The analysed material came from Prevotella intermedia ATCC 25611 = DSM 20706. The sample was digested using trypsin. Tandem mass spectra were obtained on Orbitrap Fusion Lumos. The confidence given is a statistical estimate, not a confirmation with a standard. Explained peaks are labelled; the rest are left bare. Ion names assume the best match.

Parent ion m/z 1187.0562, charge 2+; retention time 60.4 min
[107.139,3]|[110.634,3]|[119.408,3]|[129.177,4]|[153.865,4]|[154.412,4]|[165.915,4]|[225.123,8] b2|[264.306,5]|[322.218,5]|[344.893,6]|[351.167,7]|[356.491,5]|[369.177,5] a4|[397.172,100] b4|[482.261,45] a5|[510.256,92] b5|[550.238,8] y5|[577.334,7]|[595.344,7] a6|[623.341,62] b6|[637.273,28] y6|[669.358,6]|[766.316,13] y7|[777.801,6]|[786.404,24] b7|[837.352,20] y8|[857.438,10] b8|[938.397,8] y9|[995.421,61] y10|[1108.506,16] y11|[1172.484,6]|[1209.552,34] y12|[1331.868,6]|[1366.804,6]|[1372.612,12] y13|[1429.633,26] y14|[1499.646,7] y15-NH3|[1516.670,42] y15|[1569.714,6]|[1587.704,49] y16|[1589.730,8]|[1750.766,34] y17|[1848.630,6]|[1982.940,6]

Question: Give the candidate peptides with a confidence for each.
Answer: [-17.0265]-QIGDLLYASGYTLGTAESC[+57.0215]TGGR (prob. 99%)

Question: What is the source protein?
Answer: Competence protein (CTM58_10370, A0A2M8TQD9), residues 11 to 33 (shared; other genes: 10).